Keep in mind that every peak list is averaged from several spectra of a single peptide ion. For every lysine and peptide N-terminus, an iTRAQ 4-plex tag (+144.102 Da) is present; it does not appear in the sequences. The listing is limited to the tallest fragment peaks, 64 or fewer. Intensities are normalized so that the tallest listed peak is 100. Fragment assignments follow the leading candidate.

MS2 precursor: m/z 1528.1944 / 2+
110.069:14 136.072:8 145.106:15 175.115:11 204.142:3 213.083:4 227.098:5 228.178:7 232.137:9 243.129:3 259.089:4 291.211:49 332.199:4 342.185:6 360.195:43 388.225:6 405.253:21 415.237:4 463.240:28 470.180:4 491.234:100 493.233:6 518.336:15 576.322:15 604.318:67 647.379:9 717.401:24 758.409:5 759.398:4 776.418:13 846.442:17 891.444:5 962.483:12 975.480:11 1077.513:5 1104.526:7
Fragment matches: {"y1+ +K": 291.211, "y2+ +N": 405.253, "y3+ +L": 518.336, "y4+ +E": 647.379, "y5+ +E": 776.418, "y6+ +D": 891.444, "y7+ +A": 962.483, "y8+ +D": 1077.513, "b1+ +S": 232.137, "b2+ +Q": 360.195, "b3+ +M": 491.234, "b4+ +I": 604.318, "b5+ +L": 717.401, "b6+ +E": 846.442, "b7+ +E": 975.480, "b8+ +E": 1104.526, "y2-NH3+": 388.225, "y5-H2O+": 758.409, "y5-NH3+": 759.398, "b2-H2O+": 342.185, "a1+": 204.142, "a2+": 332.199, "a3+": 463.240, "a4+": 576.322, "int(EP)": 227.098, "int(LE)": 243.129, "int(EE)": 259.089, "int(PEEN)": 470.180, "whole tag": 145.106}
Assignment: SQMILEEEPEENFEEDADEELNK
Estimated probability: 99%
Modifications: only the fixed ones
Calculated mass: 3054.3743 Da
Explained intensity: 90%
Bonds covered: 16 of 22
Residues the ladder does not order: P9-E15

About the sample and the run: The sample material stems from Plasmodium falciparum. Fragmentation by HCD.